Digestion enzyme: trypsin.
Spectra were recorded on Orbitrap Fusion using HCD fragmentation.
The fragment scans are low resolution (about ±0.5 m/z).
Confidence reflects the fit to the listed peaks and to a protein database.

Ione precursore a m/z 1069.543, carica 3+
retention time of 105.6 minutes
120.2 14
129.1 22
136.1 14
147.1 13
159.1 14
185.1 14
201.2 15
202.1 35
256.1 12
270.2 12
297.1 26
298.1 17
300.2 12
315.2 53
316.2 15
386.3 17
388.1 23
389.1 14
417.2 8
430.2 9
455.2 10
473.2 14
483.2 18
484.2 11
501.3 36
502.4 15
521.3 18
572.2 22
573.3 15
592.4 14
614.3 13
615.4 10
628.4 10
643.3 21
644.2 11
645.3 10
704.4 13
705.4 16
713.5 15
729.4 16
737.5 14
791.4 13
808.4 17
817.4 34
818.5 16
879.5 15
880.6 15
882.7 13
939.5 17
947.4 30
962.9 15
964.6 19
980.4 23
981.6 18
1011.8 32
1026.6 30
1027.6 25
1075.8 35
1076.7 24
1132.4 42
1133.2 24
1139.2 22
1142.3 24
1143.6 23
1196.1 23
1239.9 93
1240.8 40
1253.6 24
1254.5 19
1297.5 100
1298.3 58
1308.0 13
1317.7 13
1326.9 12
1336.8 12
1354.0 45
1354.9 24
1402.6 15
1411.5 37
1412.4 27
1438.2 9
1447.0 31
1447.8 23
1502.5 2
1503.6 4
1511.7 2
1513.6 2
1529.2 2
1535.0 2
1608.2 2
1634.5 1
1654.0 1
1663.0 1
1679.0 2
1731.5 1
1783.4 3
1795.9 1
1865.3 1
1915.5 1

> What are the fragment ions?
y1	147.1
y5	521.3
y6	592.4
y7	705.4
y9	939.5
y10	1026.6
y12	1253.6
y17++	947.4
y18++	1011.8
y19++	1075.8
y20++	1132.4
y21++	1196.1
y22++	1239.9
y23++	1297.5
y24++	1354.0
y25++	1411.5
y26++	1447.0
y27++	1503.6
b2	202.1
b3	315.2
b4	386.3
b5	501.3
b6	614.3
b7	729.4
y1-H2O	129.1
y4-NH3	417.2
b3-H2O	297.1
b5-H2O	483.2
imm Y	136.1
b5 isotope	502.4
y12 isotope	1254.5

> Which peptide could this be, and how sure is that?
1) NSLADLDSQLQEQERIINISYALASEASK: very high, 99%